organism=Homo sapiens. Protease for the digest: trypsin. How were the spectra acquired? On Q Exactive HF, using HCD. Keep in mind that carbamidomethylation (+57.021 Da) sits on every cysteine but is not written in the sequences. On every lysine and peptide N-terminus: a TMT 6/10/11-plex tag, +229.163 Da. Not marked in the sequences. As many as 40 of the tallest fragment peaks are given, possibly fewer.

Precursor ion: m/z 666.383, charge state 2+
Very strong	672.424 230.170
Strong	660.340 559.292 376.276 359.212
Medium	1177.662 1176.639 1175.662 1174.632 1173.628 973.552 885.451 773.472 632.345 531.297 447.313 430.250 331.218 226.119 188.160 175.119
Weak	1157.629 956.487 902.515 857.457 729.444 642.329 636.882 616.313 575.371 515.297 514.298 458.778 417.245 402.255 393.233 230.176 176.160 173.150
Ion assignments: 376.276: y1 +K | 447.313: y2 +A | 575.371: y3 +Q | 672.424: y4 +P | 773.472: y5 +T | 902.515: y6 +E | 973.552: y7 +A | 359.212: b1 +E | 430.250: b2 +A | 559.292: b3 +E | 660.340: b4 +T | 885.451: b6 +PQ | 956.487: b7 +A | 642.329: b4-H2O | 331.218: a1 | 402.255: a2 | 531.297: a3 | 632.345: a4 | 857.457: a6 | 226.119: int. PQ | 230.170: cleaved tag
Best match: EAETPQAK
Posterior probability: 99%
Mods: only the fixed ones
Share of listed intensity explained: 75%
Cleavages seen: 7 of 7
Protein match: Nucleolar and coiled-body phosphoprotein 1 (NOLC1, Q14978)
Residues: 594-601
Order taken from the database: none